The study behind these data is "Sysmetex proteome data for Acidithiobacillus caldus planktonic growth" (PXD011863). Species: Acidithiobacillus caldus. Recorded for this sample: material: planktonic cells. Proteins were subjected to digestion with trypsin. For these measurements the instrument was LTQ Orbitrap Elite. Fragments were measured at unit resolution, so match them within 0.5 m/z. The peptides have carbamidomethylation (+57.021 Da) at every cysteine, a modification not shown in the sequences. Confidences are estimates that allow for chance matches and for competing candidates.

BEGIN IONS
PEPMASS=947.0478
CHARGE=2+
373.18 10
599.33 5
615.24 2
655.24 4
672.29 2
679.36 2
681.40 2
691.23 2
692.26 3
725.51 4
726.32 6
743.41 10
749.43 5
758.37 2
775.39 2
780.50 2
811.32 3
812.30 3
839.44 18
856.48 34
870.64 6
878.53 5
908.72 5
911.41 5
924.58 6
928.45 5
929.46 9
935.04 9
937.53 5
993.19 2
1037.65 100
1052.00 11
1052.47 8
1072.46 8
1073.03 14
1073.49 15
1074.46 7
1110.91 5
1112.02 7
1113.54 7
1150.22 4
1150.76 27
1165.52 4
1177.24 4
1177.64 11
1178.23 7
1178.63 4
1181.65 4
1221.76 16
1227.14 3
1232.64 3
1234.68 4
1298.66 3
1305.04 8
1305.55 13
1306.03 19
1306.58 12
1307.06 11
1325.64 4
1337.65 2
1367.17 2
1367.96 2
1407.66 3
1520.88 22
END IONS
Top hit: MNIEALAIPEVLLITPR
Conf.: confident, 99%
Formula: C86H149N21O24S
Mass error: +0.3 ppm
Backbone bonds with an ion: 7 of 16
Taxon: Acidithiobacillus caldus
Precursor neutral mass: 1892.081 Da
Order taken from the database: M1-L6, P9-V11, T15-R17
What each peak is: y3 = 373.18; y5 = 599.33; b6-17 = 655.24; b6 = 672.29; b7-18 = 725.51; b7-17 = 726.32; b7 = 743.41; b8-17 = 839.44; b8 = 856.48; y9 = 1037.65; y10 = 1150.76; b11 = 1181.65; y11 = 1221.76; b13 = 1407.66; b14 = 1520.88